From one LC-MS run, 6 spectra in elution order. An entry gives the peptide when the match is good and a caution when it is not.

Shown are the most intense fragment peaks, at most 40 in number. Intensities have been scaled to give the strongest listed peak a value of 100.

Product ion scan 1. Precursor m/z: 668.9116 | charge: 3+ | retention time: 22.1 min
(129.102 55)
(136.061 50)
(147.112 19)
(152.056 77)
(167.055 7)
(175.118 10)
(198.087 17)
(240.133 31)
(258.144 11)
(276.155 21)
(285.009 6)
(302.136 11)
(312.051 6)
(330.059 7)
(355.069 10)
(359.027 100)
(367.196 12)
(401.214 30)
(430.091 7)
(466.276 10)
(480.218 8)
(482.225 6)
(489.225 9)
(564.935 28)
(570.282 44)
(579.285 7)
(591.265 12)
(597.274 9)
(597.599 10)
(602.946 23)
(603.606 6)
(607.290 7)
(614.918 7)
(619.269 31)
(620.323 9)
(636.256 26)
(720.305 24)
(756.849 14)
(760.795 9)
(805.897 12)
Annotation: 129.10 [y1-H2O]; 147.11 [y1]; 240.13 [b2]; 258.14 [y2-H2O]; 276.16 [y2]; 480.22 [y8-H2O 2+]; 489.23 [y8 2+]; 591.27 [y5]; 636.26 [parent-H3PO4 3+]; 720.31 [y6]; 760.80 [y13-H3PO4 2+]
Proposed peptide: (pyro)-QKM(ox)DS(ph)DEDEKEGEEEK
Probability correct: 0.90
Precursor mass error: -3.1 ppm

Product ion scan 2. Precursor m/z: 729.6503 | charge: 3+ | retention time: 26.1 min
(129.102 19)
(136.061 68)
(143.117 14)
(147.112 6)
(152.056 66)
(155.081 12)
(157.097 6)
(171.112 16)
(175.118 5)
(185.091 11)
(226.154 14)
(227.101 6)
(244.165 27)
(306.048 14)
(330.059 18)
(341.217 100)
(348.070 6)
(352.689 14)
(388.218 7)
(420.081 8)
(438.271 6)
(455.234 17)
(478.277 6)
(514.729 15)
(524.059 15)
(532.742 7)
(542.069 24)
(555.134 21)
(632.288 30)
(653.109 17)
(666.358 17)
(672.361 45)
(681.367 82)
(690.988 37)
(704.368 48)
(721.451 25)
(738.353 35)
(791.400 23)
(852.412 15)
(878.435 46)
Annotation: 129.10 [y1-H2O]; 147.11 [y1]; 171.11 [y3 2+]; 226.15 [y2-H2O]; 244.17 [y2]; 341.22 [y3]; 352.69 [y6 2+]; 455.23 [b5]; 478.28 [y4]; 704.37 [y6]; 738.35 [b8]; 791.40 [y7]; 878.44 [y8]
Proposed peptide: GRGPSPEGSS(ph)STESSPEHPPK
Probability correct: 0.30
Close rivals: GRGPSPEGSSS(ph)TESSPEHPPK (confidence 0.25); GRGPSPEGS(ph)SSTESSPEHPPK (confidence 0.20); GRGPSPEGSSST(ph)ESSPEHPPK (confidence 0.10)
The site of the modification is ambiguous.

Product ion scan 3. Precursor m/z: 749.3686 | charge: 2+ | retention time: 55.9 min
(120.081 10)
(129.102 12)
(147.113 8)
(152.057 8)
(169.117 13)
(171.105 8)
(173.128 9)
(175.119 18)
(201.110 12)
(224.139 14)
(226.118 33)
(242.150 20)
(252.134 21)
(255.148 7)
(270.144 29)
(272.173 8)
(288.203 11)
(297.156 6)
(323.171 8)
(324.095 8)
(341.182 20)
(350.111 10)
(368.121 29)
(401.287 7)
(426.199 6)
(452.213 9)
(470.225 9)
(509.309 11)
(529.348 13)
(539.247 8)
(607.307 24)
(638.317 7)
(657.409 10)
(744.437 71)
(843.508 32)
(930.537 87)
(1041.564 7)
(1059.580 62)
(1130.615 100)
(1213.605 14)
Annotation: 175.12 [y1]; 242.15 [internal-QI]; 270.14 [b3-H3PO4]; 288.20 [y2]; 341.18 [b4-H3PO4]; 350.11 [b3-H2O]; 368.12 [b3]; 401.29 [y3]; 470.23 [b5-H3PO4]; 529.35 [y4]; 657.41 [y5]; 744.44 [y6]; 843.51 [y7]; 930.54 [y8]; 1041.56 [y9-H2O]; 1059.58 [y9]; 1130.62 [y10]
Proposed peptide: S(ph)TVAESVSQQILR
Probability correct: 0.70
Close rivals: ST(ph)VAESVSQQILR (confidence 0.30)
The site of the modification is ambiguous.

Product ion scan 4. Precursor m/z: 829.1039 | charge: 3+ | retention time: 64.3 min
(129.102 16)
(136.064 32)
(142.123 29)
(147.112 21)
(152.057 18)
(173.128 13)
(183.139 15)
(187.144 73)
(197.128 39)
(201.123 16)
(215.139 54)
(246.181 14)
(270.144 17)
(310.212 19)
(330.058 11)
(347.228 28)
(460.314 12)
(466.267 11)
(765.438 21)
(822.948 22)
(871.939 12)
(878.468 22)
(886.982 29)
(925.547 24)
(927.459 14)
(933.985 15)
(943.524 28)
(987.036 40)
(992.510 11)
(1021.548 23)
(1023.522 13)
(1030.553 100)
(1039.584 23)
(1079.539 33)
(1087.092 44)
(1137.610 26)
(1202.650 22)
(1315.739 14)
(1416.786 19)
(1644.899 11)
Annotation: 129.10 [y1-H2O]; 147.11 [y1]; 173.13 [internal-IS-CO]; 187.14 [a2]; 197.13 [b2-H2O]; 201.12 [internal-IS]; 215.14 [b2]; 246.18 [y2]; 310.21 [b3-H2O]; 347.23 [y3]; 460.31 [y4]; 765.44 [y13-H3PO4 2+]; 822.95 [y14-H3PO4 2+]; 871.94 [y14 2+]; 886.98 [y15-H3PO4 2+]; 925.55 [y8-H3PO4]; 927.46 [y15-NH3 2+]; 943.52 [y16-H3PO4 2+]; 987.04 [y17-H3PO4 2+]; 992.51 [y16 2+]; 1023.52 [y8]; 1030.55 [y18-H3PO4 2+]; 1039.58 [y9-H3PO4]; 1079.54 [y18 2+]; 1087.09 [y19-H3PO4 2+]; 1137.61 [y20-H3PO4 2+]; 1202.65 [y10-H3PO4]; 1315.74 [y11-H3PO4]; 1416.79 [y12-H3PO4]; 1644.90 [y14-H3PO4]
Proposed peptide: ITISSLQDLTLYNPERT(ph)ITVK
Probability correct: 0.98
Precursor mass error: +0.9 ppm

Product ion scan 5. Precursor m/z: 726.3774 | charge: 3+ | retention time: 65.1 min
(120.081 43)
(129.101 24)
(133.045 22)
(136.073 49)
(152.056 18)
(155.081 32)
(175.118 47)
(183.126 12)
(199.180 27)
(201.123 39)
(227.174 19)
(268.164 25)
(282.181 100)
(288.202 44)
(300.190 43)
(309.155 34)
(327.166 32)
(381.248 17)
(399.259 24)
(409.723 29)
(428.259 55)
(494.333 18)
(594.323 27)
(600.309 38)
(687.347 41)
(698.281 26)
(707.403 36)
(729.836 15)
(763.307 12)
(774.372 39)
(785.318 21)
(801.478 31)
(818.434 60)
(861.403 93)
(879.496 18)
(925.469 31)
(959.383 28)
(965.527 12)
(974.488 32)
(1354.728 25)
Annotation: 155.08 [internal-PG]; 175.12 [y1]; 199.18 [internal-LL-CO]; 201.12 [b2]; 227.17 [internal-LL]; 268.16 [internal-PGL]; 282.18 [b3-H2O]; 288.20 [y2]; 300.19 [b3]; 309.16 [internal-PTQ-H2O]; 327.17 [internal-PTQ]; 381.25 [b4-H2O]; 399.26 [b4]; 428.26 [y4-H3PO4]; 494.33 [internal-PGLLL]; 594.32 [internal-PTQPGL]; 600.31 [y6-H3PO4]; 687.35 [y7-H3PO4]; 698.28 [y6]; 707.40 [b7-H2O]; 774.37 [y8-H3PO4]; 785.32 [y7]; 861.40 [y9-H3PO4]; 879.50 [b9]; 959.38 [y9]; 974.49 [y10-H3PO4]; 1354.73 [y14-H3PO4]
Proposed peptide: ISVVPTQPGLLLSSSGDGT(ph)LR
Probability correct: 0.99
Precursor mass error: -1.7 ppm

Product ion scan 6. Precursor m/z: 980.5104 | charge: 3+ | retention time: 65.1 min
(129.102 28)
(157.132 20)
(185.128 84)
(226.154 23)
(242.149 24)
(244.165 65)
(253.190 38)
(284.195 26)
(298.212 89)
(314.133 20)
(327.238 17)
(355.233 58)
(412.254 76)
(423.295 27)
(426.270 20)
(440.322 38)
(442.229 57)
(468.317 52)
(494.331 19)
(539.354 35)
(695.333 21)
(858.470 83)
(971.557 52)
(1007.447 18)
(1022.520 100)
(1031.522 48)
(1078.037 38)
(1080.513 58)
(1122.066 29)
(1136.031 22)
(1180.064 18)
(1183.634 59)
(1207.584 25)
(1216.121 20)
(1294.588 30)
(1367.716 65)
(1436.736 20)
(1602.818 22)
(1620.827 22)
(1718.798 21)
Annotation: 129.10 [y1-H2O]; 157.13 [a2]; 185.13 [b2]; 226.15 [y2-H2O]; 242.15 [internal-GLA]; 244.17 [y2]; 284.20 [internal-LLG]; 298.21 [b3]; 314.13 [internal-PSE]; 355.23 [internal-ALLG]; 412.25 [y4]; 440.32 [a5]; 442.23 [internal-PSEK]; 468.32 [b5]; 858.47 [y8]; 971.56 [y9]; 1031.52 [y20-H3PO4 2+]; 1080.51 [y20 2+]; 1136.03 [y21-NH3 2+]; 1180.06 [y22 2+]; 1183.63 [y11]; 1216.12 [y24-H3PO4 2+]; 1367.72 [y13]; 1436.74 [y14-H3PO4]; 1620.83 [y16-H3PO4]; 1718.80 [y16]
Proposed peptide: LALLGLAQPSEKPSS(ph)PSPDLPFTTPAPK
Probability correct: 0.90
Close rivals: LALLGLAQPSEKPS(ph)SPSPDLPFTTPAPK (confidence 0.05)
The site of the modification is ambiguous.
Precursor mass error: +0.0 ppm

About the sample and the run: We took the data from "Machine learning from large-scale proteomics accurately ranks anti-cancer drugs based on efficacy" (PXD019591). Source species: Homo sapiens. Recorded for this sample: material: cancer cell line. enzyme=trypsin. Spectra were acquired on Q Exactive Plus.